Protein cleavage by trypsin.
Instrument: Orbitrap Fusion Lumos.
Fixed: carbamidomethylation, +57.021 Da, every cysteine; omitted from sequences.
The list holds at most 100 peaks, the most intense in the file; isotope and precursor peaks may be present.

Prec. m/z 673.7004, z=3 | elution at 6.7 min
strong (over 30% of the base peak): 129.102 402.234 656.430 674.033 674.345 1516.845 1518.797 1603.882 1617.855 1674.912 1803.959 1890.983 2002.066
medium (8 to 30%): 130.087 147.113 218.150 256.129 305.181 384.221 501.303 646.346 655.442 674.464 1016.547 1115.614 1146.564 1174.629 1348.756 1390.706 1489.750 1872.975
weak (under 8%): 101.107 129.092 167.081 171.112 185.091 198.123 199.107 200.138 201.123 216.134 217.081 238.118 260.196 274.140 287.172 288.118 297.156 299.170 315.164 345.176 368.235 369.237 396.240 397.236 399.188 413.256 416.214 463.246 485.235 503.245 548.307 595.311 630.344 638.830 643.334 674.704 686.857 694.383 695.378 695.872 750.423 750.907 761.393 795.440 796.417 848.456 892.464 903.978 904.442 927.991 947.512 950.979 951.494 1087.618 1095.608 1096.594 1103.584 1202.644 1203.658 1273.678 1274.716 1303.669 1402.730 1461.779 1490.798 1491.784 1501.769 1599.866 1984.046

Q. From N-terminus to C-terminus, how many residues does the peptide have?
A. The peptide is 20 residues long.

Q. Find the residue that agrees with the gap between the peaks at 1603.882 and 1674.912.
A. They sit 71.030 apart, and that matches alanine (A) (residue mass 71.037).

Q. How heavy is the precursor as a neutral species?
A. Take the m/z, subtract 1.00728, multiply what remains by 3, and you get 2018.079 Da.

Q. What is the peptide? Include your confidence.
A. KSEASPAPRPPASLEVPSAK
Assignment confidence: confident, 99%
Other candidates: none in contention

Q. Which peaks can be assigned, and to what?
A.
101.107  a1+
129.102  y1-H2O+
130.087  y1-NH3+
147.113  y1+
167.081  internal SP-H2O
185.091  internal SP
198.123  b2-H2O+
199.107  b2-NH3+
200.138  y2-H2O+
201.123  y2-NH3+
216.134  b2+
217.081  internal SE
218.150  y2+
238.118  internal ASP-H2O
256.129  internal ASP
287.172  y3-H2O+
288.118  internal SEA
305.181  y3+
345.176  b3+
384.221  y4-H2O+
399.188  b4-NH3+
402.234  y4+
416.214  b4+
485.235  b5-H2O+
501.303  y5+
503.245  b5+
548.307  y11++
595.311  internal PPASLE
630.344  y6+
638.830  b13++
686.857  b14-NH3++
695.378  b14++
892.464  b18-H2O++
927.991  b19-H2O++
1095.608  y11+
1348.756  y13+
1490.798  a15+
1501.769  b15-NH3+
1516.845  y15+
1518.797  b15+
1603.882  y16+
1617.855  b16+
1674.912  y17+
1803.959  y18+
1872.975  b19+
1890.983  y19+